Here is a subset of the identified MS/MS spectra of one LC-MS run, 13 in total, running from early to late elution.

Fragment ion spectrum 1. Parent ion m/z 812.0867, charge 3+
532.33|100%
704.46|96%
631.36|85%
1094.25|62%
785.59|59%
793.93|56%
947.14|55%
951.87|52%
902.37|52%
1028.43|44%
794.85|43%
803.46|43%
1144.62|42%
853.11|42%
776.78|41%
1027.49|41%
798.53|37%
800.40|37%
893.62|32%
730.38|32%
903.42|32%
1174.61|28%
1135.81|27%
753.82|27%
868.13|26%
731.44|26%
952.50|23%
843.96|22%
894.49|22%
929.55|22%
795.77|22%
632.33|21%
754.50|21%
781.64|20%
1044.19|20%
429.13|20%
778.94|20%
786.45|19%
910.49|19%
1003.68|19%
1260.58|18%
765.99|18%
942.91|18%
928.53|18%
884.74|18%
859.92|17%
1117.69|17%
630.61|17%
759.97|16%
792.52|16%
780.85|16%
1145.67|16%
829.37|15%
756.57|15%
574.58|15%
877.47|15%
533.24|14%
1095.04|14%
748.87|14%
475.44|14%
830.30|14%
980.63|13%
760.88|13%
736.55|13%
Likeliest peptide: LSEVLGTEVVFNDDGEVVGQVTK - near certain, 99%
Cleavages seen: 15 of 22; Organism: Eubacterium limosum
Peak identities:
429.13 b(4)
532.33 y(5)
533.24 y(5) M+1
631.36 y(6)
632.33 y(6) M+1
704.46 y(13)++
730.38 y(7)
753.82 y(14)++
759.97 b(14)++
803.46 y(15)++
829.37 b(8)
843.96 b(16)-H2O++
853.11 b(16)++
868.13 y(16)++
893.62 b(17)-H2O++
902.37 b(17)++
910.49 b(9)-H2O
928.53 b(9)
942.91 b(18)-H2O++
947.14 y(18)++
951.87 b(18)++
980.63 b(19)++
1003.68 y(19)++
1027.49 b(10)
1094.25 b(21)++
1117.69 y(21)++
1144.62 b(22)++
1174.61 b(11)
1260.58 y(12)

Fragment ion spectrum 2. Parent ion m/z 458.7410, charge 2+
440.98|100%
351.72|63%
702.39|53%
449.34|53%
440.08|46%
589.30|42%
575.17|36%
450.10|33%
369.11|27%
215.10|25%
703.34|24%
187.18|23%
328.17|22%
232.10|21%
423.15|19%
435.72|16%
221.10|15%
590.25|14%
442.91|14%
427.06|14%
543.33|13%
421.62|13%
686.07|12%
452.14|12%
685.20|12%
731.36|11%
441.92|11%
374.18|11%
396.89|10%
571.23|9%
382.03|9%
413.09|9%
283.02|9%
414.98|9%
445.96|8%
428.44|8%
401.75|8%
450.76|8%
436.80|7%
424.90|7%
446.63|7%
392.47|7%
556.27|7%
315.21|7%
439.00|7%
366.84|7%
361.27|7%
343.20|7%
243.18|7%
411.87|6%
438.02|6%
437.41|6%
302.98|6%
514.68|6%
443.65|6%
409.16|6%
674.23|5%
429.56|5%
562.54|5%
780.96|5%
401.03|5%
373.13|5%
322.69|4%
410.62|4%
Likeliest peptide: DVIEVEGR - near certain, 99%
Cleavages seen: 4 of 7; Organism: Eubacterium limosum
Peak identities:
187.18 a(2)
215.10 b(2)
232.10 y(2)
328.17 b(3)
351.72 y(6)++
361.27 y(3)
449.34 precursor-H2O++
556.27 b(5)
571.23 y(5)-H2O
589.30 y(5)
590.25 y(5) M+1
702.39 y(6)
703.34 y(6) M+1

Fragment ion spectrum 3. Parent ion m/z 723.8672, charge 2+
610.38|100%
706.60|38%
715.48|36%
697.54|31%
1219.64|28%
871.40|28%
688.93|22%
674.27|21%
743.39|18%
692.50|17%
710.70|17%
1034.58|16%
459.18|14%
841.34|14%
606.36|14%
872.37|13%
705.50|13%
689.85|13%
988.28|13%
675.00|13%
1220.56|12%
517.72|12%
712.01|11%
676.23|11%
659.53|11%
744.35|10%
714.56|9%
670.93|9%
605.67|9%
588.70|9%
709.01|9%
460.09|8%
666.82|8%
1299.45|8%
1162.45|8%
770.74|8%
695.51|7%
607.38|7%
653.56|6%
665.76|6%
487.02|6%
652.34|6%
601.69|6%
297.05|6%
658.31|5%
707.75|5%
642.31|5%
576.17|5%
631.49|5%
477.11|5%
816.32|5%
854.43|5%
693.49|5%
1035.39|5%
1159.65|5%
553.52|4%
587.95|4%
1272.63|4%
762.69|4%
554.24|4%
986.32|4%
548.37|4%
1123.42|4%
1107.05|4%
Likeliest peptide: VQGGAYGAHFGINR - near certain, 99%
Cleavages seen: 10 of 13
Peak identities:
459.18 y(4)
517.72 y(9)++
548.37 a(6)
553.52 y(10)++
576.17 b(6)
606.36 y(5)
607.38 y(5) M+1
610.38 y(12)++
674.27 y(13)++
743.39 y(6)
744.35 y(6) M+1
841.34 b(9)
854.43 y(8)-NH3
871.40 y(8)
872.37 y(8) M+1
988.28 b(10)
1034.58 y(9)
1035.39 y(9) M+1
1162.45 y(11)
1219.64 y(12)
1220.56 y(12) M+1
1272.63 b(13)

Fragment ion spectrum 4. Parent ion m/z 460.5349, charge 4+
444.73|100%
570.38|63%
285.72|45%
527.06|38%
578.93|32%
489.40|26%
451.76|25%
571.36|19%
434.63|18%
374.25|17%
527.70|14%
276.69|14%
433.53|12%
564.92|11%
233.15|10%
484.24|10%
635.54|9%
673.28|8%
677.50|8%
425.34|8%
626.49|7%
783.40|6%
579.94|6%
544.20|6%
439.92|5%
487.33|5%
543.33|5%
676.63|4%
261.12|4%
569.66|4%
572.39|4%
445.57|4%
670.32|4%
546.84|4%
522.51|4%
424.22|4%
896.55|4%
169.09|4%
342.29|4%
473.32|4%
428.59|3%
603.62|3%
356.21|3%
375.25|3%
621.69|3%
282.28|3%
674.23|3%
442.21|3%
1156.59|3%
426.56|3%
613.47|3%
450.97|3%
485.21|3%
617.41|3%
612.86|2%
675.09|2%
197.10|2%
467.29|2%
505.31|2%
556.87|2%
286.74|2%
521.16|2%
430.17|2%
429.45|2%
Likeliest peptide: M(+15.99)IIIGEKLNGAIPVVKK - near certain, 99%
Cleavages seen: 10 of 16; Organism: Eubacterium limosum
Peak identities:
233.15 a(2)
261.12 b(2)
285.72 y(5)++
374.25 y(3) or b(3)
451.76 y(13)+++
473.32 y(4)
487.33 b(4)
489.40 y(14)+++
527.06 y(15)+++
543.33 b(10)++
544.20 b(5)
564.92 y(16)+++
570.38 y(5)
571.36 y(5) M+1
578.93 b(11)++
635.54 b(12)++
673.28 b(6)
674.23 b(6) M+1
896.55 b(8)-H2O
1156.59 b(11)

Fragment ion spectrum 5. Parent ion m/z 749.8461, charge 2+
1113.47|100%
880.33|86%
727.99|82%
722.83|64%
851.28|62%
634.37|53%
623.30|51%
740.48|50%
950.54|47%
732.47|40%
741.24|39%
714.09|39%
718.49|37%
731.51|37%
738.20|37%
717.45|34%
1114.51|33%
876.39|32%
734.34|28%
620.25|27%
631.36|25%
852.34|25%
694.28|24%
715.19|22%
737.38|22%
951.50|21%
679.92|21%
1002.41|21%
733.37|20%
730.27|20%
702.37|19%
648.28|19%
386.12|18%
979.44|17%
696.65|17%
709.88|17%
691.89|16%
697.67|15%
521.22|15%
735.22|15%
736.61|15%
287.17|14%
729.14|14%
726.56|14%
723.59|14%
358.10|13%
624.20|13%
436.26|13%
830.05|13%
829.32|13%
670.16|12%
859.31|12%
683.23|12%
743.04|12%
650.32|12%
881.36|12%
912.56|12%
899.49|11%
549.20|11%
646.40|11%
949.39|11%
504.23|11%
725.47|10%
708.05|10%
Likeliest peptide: DGNVYVVEGDFER - near certain, 99%
Cleavages seen: 5 of 12
Peak identities:
287.17 b(3)
358.10 a(4)
386.12 b(4)
521.22 a(5)
549.20 b(5)
620.25 a(6)
623.30 y(5)
624.20 y(5) M+1
648.28 b(6)
730.27 b(7)-NH3
734.34 y(6)-H2O
735.22 y(6)-H2O M+1
740.48 precursor-H2O++
851.28 y(7)
852.34 y(7) M+1
859.31 b(8)-NH3
876.39 b(8)
950.54 y(8)
951.50 y(8) M+1
1113.47 y(9)
1114.51 y(9) M+1

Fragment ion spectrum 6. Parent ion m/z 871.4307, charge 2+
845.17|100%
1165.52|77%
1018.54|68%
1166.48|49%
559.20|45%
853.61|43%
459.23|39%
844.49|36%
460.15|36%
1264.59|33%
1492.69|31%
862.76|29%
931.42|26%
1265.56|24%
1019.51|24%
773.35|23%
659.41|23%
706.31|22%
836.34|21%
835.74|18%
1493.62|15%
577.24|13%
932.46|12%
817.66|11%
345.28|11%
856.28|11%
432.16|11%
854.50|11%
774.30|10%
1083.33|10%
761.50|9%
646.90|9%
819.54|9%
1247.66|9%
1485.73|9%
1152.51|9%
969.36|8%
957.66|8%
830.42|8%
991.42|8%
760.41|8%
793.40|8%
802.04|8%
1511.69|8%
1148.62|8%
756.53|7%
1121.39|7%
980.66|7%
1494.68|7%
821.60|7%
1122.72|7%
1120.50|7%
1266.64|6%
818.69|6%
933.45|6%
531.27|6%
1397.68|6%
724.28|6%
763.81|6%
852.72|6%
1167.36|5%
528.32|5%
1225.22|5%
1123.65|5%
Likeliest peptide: EQGYVFSSANSINIGR - near certain, 99%
Cleavages seen: 9 of 15
Peak identities:
345.28 y(3)
459.23 y(4)
559.20 b(5)-H2O
577.24 b(5)
659.41 y(6)
706.31 b(6)-H2O
724.28 b(6)
773.35 y(7)
774.30 y(7) M+1
793.40 b(7)-H2O
844.49 y(8)
931.42 y(9)
932.46 y(9) M+1
969.36 b(9)
1018.54 y(10)
1019.51 y(10) M+1
1083.33 b(10)
1148.62 y(11)-NH3
1152.51 b(11)-H2O
1165.52 y(11)
1166.48 y(11) M+1
1247.66 y(12)-NH3
1264.59 y(12)
1397.68 b(13)
1492.69 b(14)-H2O

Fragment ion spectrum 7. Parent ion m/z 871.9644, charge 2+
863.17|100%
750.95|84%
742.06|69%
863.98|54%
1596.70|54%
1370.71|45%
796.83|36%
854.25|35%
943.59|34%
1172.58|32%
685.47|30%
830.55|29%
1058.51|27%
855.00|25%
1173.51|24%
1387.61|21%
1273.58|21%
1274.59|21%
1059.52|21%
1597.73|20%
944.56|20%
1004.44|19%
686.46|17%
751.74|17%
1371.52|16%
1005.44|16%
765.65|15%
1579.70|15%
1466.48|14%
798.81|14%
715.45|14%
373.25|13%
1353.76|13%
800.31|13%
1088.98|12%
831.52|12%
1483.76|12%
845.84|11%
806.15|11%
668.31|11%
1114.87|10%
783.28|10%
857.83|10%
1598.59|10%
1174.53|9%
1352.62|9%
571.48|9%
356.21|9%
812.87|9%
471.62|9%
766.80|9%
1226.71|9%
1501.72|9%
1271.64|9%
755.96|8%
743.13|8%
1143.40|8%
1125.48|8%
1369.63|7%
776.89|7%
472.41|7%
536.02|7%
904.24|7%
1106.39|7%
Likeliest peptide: IEINTNDLDDQVLIK - near certain, 99%
Cleavages seen: 13 of 14; Organism: Eubacterium limosum
Peak identities:
356.21 b(3)
373.25 y(3)
571.48 b(5)
668.31 b(6)-NH3
685.47 b(6)
686.46 b(6) M+1
715.45 y(6)
742.06 y(13)-H2O++
750.95 y(13)++
783.28 b(7)-NH3
800.31 b(7)
830.55 y(7)
831.52 y(7) M+1
863.17 precursor-H2O++
943.59 y(8)
944.56 y(8) M+1
1058.51 y(9)
1059.52 y(9) M+1
1125.48 b(10)-H2O
1143.40 b(10)
1172.58 y(10)
1173.51 y(10) M+1
1271.64 b(11)
1273.58 y(11)
1274.59 y(11) M+1
1352.62 b(12)-H2O
1369.63 y(12)-H2O
1370.71 b(12)
1371.52 b(12) M+1
1387.61 y(12)
1483.76 b(13)
1579.70 b(14)-NH3
1596.70 b(14)
1597.73 b(14) M+1

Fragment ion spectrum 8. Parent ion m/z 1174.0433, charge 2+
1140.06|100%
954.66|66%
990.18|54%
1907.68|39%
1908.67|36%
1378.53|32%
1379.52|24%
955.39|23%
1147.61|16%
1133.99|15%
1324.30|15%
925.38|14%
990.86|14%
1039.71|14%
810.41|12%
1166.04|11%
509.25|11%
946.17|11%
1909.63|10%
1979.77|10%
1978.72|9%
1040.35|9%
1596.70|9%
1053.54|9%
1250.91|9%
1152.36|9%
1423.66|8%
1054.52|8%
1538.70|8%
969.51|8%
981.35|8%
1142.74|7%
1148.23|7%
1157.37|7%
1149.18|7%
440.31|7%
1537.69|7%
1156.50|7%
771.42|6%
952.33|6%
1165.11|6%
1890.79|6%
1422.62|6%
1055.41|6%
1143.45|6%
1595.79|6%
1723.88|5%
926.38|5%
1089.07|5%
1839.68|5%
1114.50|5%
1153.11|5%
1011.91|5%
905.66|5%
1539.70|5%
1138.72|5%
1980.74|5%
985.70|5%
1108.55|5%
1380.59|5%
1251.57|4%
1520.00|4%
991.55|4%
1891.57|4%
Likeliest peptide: GLVVAPTNGC(+57.02)PNLEDWDGNYR - near certain, 99%
Cleavages seen: 11 of 20; Organism: Eubacterium limosum
Peak identities:
440.31 b(5)
509.25 y(4)
810.41 y(6)
925.38 y(7)
926.38 y(7) M+1
952.33 b(10)-NH3
954.66 y(16)++
969.51 b(10)
990.18 y(17)++
1039.71 y(18)++
1089.07 y(19)++
1165.11 precursor-H2O++
1378.53 y(11)
1379.52 y(11) M+1
1422.62 b(14)
1537.69 b(15)
1538.70 y(12)
1539.70 y(12) M+1
1595.79 y(13)
1723.88 b(16)
1890.79 y(16)-NH3
1907.68 y(16)
1908.67 y(16) M+1
1978.72 y(17)
1979.77 y(17) M+1

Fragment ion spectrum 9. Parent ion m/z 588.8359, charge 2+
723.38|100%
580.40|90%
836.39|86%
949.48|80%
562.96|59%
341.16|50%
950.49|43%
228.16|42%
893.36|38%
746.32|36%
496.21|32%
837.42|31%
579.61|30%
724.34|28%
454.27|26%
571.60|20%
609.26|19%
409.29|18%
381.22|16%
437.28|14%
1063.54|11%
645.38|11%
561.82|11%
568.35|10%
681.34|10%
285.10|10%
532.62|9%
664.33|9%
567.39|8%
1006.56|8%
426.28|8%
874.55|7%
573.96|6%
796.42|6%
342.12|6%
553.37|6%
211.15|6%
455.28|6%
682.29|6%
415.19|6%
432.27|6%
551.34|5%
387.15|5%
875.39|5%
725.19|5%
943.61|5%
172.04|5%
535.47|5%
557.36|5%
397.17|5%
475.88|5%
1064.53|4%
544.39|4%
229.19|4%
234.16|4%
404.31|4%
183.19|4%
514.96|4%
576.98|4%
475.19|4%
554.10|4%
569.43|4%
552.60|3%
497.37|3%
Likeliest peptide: INLINIDFSK - near certain, 99%
Cleavages seen: 8 of 9; Organism: Eubacterium limosum
Peak identities:
211.15 b(2)-NH3
228.16 b(2)
234.16 y(2)
341.16 b(3)
381.22 y(3)
426.28 a(4)
437.28 b(4)-NH3
454.27 b(4)
455.28 b(4) M+1
496.21 y(4)
497.37 y(4) M+1
532.62 y(9)++
551.34 b(5)-NH3
568.35 b(5)
569.43 b(5) M+1
579.61 precursor-H2O++
609.26 y(5)
664.33 b(6)-NH3
681.34 b(6)
723.38 y(6)
724.34 y(6) M+1
796.42 b(7)
836.39 y(7)
837.42 y(7) M+1
943.61 b(8)
949.48 y(8)
950.49 y(8) M+1
1063.54 y(9)
1064.53 y(9) M+1

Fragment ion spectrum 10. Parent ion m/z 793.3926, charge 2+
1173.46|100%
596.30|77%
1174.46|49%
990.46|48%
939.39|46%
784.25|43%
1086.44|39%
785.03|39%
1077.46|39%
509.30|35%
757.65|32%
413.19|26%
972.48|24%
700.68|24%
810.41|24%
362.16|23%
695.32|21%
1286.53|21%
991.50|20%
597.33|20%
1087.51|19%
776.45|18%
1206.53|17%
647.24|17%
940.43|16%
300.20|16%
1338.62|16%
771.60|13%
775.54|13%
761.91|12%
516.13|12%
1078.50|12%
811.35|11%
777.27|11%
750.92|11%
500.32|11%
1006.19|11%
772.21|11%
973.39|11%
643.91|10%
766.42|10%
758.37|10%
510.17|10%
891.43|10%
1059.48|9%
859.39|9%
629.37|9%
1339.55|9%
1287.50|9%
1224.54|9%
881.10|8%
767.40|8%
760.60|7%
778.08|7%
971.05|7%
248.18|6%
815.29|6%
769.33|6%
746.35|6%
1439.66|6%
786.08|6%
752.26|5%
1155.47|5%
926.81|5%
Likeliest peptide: GEIISFEDVSFNTK - near certain, 99%
Cleavages seen: 11 of 13; Organism: Eubacterium limosum
Peak identities:
248.18 y(2)
300.20 b(3)
362.16 y(3)
413.19 b(4)
500.32 b(5)
509.30 y(4)
510.17 y(4) M+1
596.30 y(5)
597.33 y(5) M+1
629.37 b(6)-H2O
643.91 y(11)++
647.24 b(6)
695.32 y(6)
758.37 b(7)-H2O
776.45 b(7)
777.27 b(7) M+1
784.25 precursor-H2O++
810.41 y(7)
811.35 y(7) M+1
891.43 b(8)
939.39 y(8)
940.43 y(8) M+1
972.48 b(9)-H2O
973.39 b(9)-H2O M+1
990.46 b(9)
991.50 b(9) M+1
1059.48 b(10)-H2O
1077.46 b(10)
1078.50 b(10) M+1
1086.44 y(9)
1087.51 y(9) M+1
1155.47 y(10)-H2O
1173.46 y(10)
1174.46 y(10) M+1
1206.53 b(11)-H2O
1224.54 b(11)
1286.53 y(11)
1287.50 y(11) M+1
1338.62 b(12)
1339.55 b(12) M+1
1439.66 b(13)

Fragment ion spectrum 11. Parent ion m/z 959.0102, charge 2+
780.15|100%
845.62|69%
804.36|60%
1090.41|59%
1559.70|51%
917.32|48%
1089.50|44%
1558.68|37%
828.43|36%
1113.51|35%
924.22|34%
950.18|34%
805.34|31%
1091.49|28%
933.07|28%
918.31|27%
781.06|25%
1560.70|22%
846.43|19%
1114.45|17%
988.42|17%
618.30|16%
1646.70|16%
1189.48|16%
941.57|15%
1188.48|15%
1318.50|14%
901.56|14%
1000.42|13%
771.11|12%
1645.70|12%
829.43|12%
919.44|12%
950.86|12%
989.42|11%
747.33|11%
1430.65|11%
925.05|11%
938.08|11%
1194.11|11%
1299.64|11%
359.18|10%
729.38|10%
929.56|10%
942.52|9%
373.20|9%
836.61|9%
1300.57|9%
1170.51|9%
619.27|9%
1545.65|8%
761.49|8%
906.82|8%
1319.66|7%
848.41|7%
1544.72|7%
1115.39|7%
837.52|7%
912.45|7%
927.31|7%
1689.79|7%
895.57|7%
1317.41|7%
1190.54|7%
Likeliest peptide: MIIAGIDIGNASTETALAR - very likely, 90%
Cleavages seen: 6 of 18
Peak identities:
359.18 y(3)
761.49 y(7)
780.15 y(16)++
848.41 y(8)
950.18 precursor-H2O++
1090.41 y(11)
1091.49 y(11) M+1
1318.50 y(13)
1319.66 y(13) M+1
1558.68 b(16)
1559.70 y(16)
1560.70 y(16) M+1

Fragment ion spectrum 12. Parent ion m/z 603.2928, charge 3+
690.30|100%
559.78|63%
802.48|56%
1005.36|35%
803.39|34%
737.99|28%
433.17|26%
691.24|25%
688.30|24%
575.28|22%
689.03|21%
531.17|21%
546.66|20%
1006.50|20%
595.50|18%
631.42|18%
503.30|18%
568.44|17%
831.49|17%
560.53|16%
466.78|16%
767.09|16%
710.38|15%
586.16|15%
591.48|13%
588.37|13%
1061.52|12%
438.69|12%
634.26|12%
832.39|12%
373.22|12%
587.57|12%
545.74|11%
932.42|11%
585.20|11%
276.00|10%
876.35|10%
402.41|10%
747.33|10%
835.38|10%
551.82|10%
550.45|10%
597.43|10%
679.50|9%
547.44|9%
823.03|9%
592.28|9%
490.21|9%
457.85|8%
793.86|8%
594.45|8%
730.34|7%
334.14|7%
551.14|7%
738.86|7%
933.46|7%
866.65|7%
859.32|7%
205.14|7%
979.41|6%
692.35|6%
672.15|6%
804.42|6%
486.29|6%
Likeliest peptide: GFEVNSLEELDDALEK - near certain, 99%
Cleavages seen: 13 of 15
Peak identities:
205.14 b(2)
276.00 y(2)
334.14 b(3)
402.41 y(7)++
433.17 b(4)
438.69 b(8)++
466.78 y(8)++
503.30 b(9)++
531.17 y(9)++
559.78 b(10)++
575.28 y(5)
597.43 precursor-H2O+++
631.42 y(11)++
634.26 b(6)
679.50 y(12)-H2O++
688.30 y(12)++
690.30 y(6)
691.24 y(6) M+1
710.38 b(13)++
730.34 b(7)-NH3
737.99 y(13)++
747.33 b(7)
767.09 b(14)++
802.48 y(14)++
803.39 y(7)
804.42 y(7) M+1
831.49 b(15)++
859.32 b(8)-NH3
876.35 b(8)
932.42 y(8)
933.46 y(8) M+1
1005.36 b(9)
1006.50 b(9) M+1
1061.52 y(9)

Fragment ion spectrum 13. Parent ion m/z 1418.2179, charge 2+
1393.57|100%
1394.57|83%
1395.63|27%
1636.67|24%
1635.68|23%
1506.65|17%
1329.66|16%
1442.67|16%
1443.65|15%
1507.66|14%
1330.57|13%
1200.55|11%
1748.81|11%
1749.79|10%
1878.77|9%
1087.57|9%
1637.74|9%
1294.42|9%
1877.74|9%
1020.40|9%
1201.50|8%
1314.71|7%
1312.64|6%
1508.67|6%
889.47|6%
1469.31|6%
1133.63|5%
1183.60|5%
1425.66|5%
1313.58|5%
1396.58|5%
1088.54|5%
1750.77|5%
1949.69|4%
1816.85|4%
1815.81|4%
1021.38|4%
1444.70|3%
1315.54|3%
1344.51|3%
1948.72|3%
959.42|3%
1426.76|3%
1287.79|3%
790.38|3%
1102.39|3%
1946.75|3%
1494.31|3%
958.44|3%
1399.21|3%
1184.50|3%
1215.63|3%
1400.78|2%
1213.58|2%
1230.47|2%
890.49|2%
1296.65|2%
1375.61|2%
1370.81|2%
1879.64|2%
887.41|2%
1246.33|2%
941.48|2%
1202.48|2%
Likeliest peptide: VIDFAVQNAEIEIPYLMVEEELDR - very likely, 90%
Cleavages seen: 11 of 23; Organism: Eubacterium limosum
Peak identities:
790.38 y(6)
887.41 b(8)
889.47 y(7)
890.49 y(7) M+1
941.48 b(9)-NH3
958.44 b(9)
1020.40 y(8)
1021.38 y(8) M+1
1087.57 b(10)
1088.54 b(10) M+1
1133.63 y(9)
1183.60 b(11)-NH3
1184.50 b(11)-NH3 M+1
1200.55 b(11)
1201.50 b(11) M+1
1296.65 y(10)
1312.64 b(12)-NH3
1313.58 b(12)-NH3 M+1
1329.66 b(12)
1330.57 b(12) M+1
1375.61 y(11)-H2O
1393.57 y(11)
1394.57 y(11) M+1
1425.66 b(13)-NH3
1426.76 b(13)-NH3 M+1
1442.67 b(13)
1443.65 b(13) M+1
1506.65 y(12)
1507.66 y(12) M+1
1635.68 y(13)
1636.67 y(13) M+1
1748.81 y(14)
1749.79 y(14) M+1
1815.81 b(16)
1816.85 b(16) M+1
1877.74 y(15)
1878.77 y(15) M+1

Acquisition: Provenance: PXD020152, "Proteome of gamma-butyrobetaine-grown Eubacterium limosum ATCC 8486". Sampled organism(s): Eubacterium limosum. Experimental condition: strain: ATCC 8486; genome: CP019962.1; material: cells; treatment: gamma-butyrobetaine as growth substrate; dose: 50 mM; medium: defined anaerobic low salt medium. The sample was digested using trypsin. The measurements were made on Orbitrap Fusion. Fragments were measured at unit resolution, so match them within 0.5 m/z.